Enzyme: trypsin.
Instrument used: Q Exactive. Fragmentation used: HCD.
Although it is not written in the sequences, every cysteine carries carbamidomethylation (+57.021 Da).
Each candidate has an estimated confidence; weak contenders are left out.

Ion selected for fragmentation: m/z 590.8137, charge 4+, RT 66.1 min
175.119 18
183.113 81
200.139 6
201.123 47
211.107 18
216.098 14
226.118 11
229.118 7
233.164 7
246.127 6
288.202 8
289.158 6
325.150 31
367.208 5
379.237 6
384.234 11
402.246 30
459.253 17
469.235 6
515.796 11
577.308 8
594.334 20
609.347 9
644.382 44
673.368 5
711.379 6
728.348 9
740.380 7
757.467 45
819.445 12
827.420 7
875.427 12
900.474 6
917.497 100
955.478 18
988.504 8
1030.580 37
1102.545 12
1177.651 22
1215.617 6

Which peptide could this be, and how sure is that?
EVNLRPQMSQFLCLK(gg)NIR (secure, 99%)

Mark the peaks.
{"y1": 175.119, "a2": 201.123, "b2-H2O": 211.107, "internal SQ": 216.098, "internal PQ": 226.118, "b2": 229.118, "y2": 288.202, "b3-H2O": 325.150, "y5++": 379.237, "y3-H2O": 384.234, "y3": 402.246, "y6++": 459.253, "y7++": 515.796, "b5-H2O": 594.334, "y4": 644.382, "y15+++": 673.368, "y16+++": 711.379, "y5": 757.467, "b7-H2O": 819.445, "y6-NH3": 900.474, "y6": 917.497, "y7": 1030.580, "y8": 1177.651}

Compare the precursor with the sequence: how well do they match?
Since the calculated m/z is 590.8136, the error works out to +0.2 ppm.

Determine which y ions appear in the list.
y1, y2, y3, y4, y5, y6, y7, y8, y15 and y16.

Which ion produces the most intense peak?
For m/z 917.497, the assignment is y6: the last 6 residues (CLKNIR), charge 1+.